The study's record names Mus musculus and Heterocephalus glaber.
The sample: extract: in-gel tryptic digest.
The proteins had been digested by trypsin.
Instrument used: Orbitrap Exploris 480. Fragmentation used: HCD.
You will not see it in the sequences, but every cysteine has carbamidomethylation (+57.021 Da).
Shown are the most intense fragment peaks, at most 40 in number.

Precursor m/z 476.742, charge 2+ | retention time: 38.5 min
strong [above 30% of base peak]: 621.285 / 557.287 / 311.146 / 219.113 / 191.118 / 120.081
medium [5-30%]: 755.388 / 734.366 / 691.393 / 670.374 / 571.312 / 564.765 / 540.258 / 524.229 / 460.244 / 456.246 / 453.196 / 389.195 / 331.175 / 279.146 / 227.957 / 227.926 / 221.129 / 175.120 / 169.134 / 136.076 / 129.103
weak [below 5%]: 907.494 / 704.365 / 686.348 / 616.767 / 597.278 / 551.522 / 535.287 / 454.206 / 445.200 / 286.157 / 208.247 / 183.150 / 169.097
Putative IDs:
1) AFLPAMM(ox)R (confidence 55%)
2) AFLPAM(ox)MR (confidence 40%)
Protein match: Estradiol 17-beta-dehydrogenase 11 (HSD17B11, G5BSU9)
Protein's organism: Heterocephalus glaber
Ions assigned (first sequence): y1 175.12; y3 453.20; y4 524.23; y5 621.29; y5^2 311.15; y6 734.37; b2 219.11; y3-64 389.20; y5-64 557.29; y5-64^2 279.15; y6-64 670.37; a2 191.12; internal-PA 169.10; F immonium 120.08